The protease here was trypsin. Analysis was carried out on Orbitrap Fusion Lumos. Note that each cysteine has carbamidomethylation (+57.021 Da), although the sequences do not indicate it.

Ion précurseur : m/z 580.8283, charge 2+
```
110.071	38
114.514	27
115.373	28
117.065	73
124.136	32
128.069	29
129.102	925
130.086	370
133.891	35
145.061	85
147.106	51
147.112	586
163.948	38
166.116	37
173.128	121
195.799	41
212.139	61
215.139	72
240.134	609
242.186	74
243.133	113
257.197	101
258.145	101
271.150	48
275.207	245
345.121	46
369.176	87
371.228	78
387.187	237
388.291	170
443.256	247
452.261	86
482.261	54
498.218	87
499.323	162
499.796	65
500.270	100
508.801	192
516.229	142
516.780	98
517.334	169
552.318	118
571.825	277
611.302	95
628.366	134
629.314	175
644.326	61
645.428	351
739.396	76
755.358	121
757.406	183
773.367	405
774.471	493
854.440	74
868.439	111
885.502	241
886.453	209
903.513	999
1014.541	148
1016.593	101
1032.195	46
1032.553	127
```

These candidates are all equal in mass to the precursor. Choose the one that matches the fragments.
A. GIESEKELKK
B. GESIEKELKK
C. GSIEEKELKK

Candidate C: GSIEEKELKK.

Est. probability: 99%
What each peak is:
117.065: a2
129.102: y1-H2O
130.086: y1-NH3
145.061: b2
147.112: y1
215.139: int. IE-CO
240.134: b3-H2O
242.186: int. LK
243.133: int. IE
257.197: y2-H2O
258.145: b3
275.207: y2
369.176: b4-H2O
371.228: int. KEL
387.187: b4
388.291: y3
443.256: y7-H2O²⁺
452.261: y7²⁺
498.218: b5-H2O
499.323: y4-H2O
499.796: y8-H2O²⁺
500.270: int. IEEK
508.801: y8²⁺
516.229: b5
517.334: y4
552.318: y9²⁺
571.825: precursor-H2O²⁺
644.326: b6
645.428: y5
755.358: b7-H2O
773.367: b7
774.471: y6
868.439: b8-H2O
885.502: y7-H2O
886.453: b8
903.513: y7
1014.541: b9
1016.593: y8